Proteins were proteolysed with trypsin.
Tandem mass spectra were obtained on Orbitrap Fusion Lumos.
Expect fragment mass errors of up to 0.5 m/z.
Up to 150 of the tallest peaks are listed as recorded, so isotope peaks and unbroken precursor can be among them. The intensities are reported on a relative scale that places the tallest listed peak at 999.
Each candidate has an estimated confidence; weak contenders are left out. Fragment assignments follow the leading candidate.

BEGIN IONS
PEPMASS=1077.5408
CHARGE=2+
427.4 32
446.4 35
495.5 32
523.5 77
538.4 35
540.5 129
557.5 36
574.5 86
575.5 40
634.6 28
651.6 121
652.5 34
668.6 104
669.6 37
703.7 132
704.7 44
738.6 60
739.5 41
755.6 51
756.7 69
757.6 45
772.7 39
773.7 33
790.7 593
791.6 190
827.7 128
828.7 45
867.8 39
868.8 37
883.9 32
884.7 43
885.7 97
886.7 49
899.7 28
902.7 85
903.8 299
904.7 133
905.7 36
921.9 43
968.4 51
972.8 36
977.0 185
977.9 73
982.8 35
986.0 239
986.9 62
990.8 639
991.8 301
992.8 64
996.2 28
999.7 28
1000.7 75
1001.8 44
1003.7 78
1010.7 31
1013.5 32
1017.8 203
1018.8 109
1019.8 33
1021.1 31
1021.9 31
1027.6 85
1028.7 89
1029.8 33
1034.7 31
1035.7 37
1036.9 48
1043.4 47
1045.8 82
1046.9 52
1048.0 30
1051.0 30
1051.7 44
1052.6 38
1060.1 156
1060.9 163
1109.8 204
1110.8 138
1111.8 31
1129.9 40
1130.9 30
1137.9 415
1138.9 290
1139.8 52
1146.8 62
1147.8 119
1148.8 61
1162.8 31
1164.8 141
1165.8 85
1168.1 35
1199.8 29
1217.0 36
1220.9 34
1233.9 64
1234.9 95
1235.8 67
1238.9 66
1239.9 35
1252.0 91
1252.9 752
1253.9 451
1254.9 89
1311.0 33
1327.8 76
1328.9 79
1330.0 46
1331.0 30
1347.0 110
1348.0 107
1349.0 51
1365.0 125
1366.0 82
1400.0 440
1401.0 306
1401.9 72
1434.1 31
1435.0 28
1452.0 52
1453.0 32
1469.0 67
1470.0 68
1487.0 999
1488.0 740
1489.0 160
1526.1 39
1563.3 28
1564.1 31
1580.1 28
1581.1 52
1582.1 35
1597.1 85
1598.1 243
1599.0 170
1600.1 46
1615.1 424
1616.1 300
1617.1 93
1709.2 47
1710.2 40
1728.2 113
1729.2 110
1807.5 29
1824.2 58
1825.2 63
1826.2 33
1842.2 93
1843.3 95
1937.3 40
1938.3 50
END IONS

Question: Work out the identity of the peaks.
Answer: 574.5 -> y5 | 703.7 -> y6 +E | 790.7 -> y7 +S | 903.8 -> y8 +L | 990.8 -> y9 +S | 1137.9 -> y10 +F | 1252.9 -> y11 +D | 1400.0 -> y12 +F | 1487.0 -> y13 +S | 1615.1 -> y14 +Q | 1728.2 -> y15 +L | 1842.2 -> y16 +N | 540.5 -> b5 | 668.6 -> b6 +Q | 755.6 -> b7 +S | 902.7 -> b8 +F | 1017.8 -> b9 +D | 1164.8 -> b10 +F | 1252.0 -> b11 +S | 1365.0 -> b12 +L | 1452.0 -> b13 +S | 1581.1 -> b14 +E | 1709.2 -> b15 +Q | 1937.3 -> b17 +DL | 772.7 -> y7-H2O | 972.8 -> y9-H2O | 1469.0 -> y13-H2O | 1470.0 -> y13-NH3 | 1597.1 -> y14-H2O | 1598.1 -> y14-NH3 | 523.5 -> b5-NH3 | 651.6 -> b6-NH3 | 738.6 -> b7-NH3 | 884.7 -> b8-H2O | 999.7 -> b9-H2O | 1000.7 -> b9-NH3 | 1146.8 -> b10-H2O | 1147.8 -> b10-NH3 | 1233.9 -> b11-H2O | 1347.0 -> b12-H2O | 1434.1 -> b13-H2O | 1564.1 -> b14-NH3 | 885.7 -> b8-NH3 or y8-H2O | 1234.9 -> b11-NH3 or y11-H2O | 575.5 -> y5 isotope | 652.5 -> b6-NH3 isotope | 669.6 -> b6 isotope | 704.7 -> y6 isotope | 791.6 -> y7 isotope | 904.7 -> y8 isotope | 991.8 -> y9 isotope | 1001.8 -> b9-NH3 isotope | 1018.8 -> b9 isotope | 1138.9 -> y10 isotope | 1148.8 -> b10-NH3 isotope | 1165.8 -> b10 isotope | 1253.9 -> y11 isotope | 1366.0 -> b12 isotope | 1401.0 -> y12 isotope | 1453.0 -> b13 isotope | 1488.0 -> y13 isotope | 1582.1 -> b14 isotope | 1599.0 -> y14-NH3 isotope | 1616.1 -> y14 isotope | 1729.2 -> y15 isotope | 1843.3 -> y16 isotope | 1938.3 -> b17 isotope

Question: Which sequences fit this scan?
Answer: LAQNLQSFDFSLSEQDLAK
Certainty: 99%

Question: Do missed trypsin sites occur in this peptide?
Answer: Missed cleavages: none.